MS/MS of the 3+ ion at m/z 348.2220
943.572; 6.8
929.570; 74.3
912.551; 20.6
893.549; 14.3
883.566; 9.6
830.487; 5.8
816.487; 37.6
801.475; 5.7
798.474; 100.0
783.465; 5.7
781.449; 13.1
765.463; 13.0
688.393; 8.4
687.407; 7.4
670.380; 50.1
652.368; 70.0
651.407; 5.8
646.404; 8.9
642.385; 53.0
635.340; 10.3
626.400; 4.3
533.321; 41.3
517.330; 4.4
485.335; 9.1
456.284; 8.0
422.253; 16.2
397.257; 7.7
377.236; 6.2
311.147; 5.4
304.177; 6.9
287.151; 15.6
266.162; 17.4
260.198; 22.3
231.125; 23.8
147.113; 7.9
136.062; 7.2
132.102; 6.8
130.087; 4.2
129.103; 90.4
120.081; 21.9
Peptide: IFRTKHKL
Confidence: firm, 98%
Elemental formula: C49H83N15O10
Precursor error: -0.5 ppm
Explained intensity: 28%
Bond coverage: 5 of 7
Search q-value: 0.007
Organism: Homo sapiens
Observed mass: 1041.644 Da
Order not fixed by the main ion series: F2-R3, T4-K5
Fragment ions:
- 929.57: y7
- 533.32: int(FRTK)
- 260.20: y2
- 120.08: immonium F
- 912.55: y7-NH3
- 893.55: b7-H2O
- 646.40: b5
- 456.28: b7^2
- 397.26: y3
- 132.10: y1
- 783.47: b6
- 626.40: y5

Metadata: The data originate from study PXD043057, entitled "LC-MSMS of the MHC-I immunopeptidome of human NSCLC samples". The analysed material came from Homo sapiens. Experimental condition: material: lung tumor tissue; clinical group: non-small cell lung carcinoma; extract: MHC class I immunoprecipitation (W6/32), eluted peptides. The peptides were measured without protease digestion. Data acquired on orbitrap.